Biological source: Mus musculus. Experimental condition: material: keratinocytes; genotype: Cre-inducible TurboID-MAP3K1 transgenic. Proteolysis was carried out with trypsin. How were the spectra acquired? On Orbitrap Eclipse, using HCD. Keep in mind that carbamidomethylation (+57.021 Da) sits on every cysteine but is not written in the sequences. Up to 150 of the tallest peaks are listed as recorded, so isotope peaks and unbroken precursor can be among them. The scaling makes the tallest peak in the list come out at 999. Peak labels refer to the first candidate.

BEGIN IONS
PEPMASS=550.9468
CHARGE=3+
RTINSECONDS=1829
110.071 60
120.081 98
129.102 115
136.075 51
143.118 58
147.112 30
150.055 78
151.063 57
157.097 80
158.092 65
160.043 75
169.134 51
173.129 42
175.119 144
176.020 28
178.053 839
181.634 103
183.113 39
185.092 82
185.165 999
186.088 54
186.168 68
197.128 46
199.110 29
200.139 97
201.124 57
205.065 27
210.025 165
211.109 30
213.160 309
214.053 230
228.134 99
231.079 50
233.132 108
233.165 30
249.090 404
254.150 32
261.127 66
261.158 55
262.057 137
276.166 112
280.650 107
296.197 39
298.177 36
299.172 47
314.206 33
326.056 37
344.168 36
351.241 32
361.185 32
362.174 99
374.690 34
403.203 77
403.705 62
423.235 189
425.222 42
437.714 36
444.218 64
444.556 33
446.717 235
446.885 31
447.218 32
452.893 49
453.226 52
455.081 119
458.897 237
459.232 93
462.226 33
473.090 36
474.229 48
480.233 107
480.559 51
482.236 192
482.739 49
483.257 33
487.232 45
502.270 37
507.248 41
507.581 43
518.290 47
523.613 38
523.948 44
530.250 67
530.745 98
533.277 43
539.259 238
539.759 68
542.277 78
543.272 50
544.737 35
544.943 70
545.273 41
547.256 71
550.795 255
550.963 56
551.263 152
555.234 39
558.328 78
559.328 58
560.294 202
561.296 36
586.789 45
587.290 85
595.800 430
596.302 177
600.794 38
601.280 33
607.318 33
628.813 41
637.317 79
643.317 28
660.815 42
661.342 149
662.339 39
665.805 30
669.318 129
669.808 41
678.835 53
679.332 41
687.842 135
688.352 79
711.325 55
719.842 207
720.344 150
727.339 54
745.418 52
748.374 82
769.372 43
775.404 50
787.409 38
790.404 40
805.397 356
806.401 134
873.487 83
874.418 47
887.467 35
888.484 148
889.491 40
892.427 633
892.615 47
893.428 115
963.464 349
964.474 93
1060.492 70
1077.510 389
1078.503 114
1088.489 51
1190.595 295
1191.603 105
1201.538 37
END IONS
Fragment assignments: y(1)+ +R = 175.12; y(2)+ +T = 276.17; y(3)+ +F = 423.24; y(4)+ +H = 560.29; y(4)++ = 280.65; y(5)+ +T = 661.34; y(6)+ +S = 748.37; y(6)++ = 374.69; y(7)+ +G = 805.40; y(7)++ = 403.20; y(8)+ +S = 892.43; y(8)++ = 446.72; y(9)+ +A = 963.46; y(9)++ = 482.24; y(10)+ +N = 1077.51; y(10)++ = 539.26; y(11)+ +L = 1190.60; y(11)++ = 595.80; y(12)++ +M[Oxidation] = 669.32; y(13)++ +T = 719.84; y(13)+++ = 480.23; y(14)++ +V = 769.37; b(2)+ +LV = 213.16; b(3)+ +T = 314.21; y(1)-NH3+ = 158.09; y(4)-NH3+ = 543.27; y(8)-H2O+ = 874.42; y(8)-H2O++ = 437.71; y(10)-H2O++ = 530.25; y(10)-NH3++ = 530.75; y(11)-H2O++ = 586.79; y(11)-NH3++ = 587.29; y(12)-CH4SO++ = 637.32; y(13)-CH4SO++ = 687.84; y(13)-NH3++ = 711.33; b(3)-H2O+ = 296.20; a(2)+ = 185.17; prec-H2O+++ = 544.94; int VT-CO = 173.13; int VT-H2O = 183.11; int NA = 186.09; int LN-CO = 200.14; int VT = 201.12; int LN = 228.13; int TM[Oxidation]-H2O = 231.08; int M[Oxidation]L-CO = 233.13; int TM[Oxidation] = 249.09; int M[Oxidation]L = 261.13; int LNA = 299.17; int TM[Oxidation]L = 362.17; int THFT = 487.23; imm H = 110.07; imm F = 120.08; a(2)+ isotope = 186.17; y(7)++ isotope = 403.71; y(8)++ isotope = 447.22; y(9)++ isotope = 482.74; y(10)++ isotope = 539.76; prec-H2O+++ isotope = 545.27; y(4)+ isotope = 561.30; y(11)++ isotope = 596.30; y(13)++ isotope = 720.34; y(7)+ isotope = 806.40; y(8)+ isotope = 893.43; y(9)+ isotope = 964.47; y(11)+ isotope = 1191.60
Peptide candidates:
1. LVTM[Oxidation]LNASGSTHFTR (0.99)
Chemical formula: C70H115N21O23S
Calculated mass: 1649.8195 Da
Error: -0.6 ppm
Share of listed intensity explained: 61%
Bonds covered: 14 of 14
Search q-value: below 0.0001
Protein: Mitogen-activated protein kinase kinase kinase 1 (Map3k1, P53349)
Residues: 833-847
Residues whose order the peaks leave open: none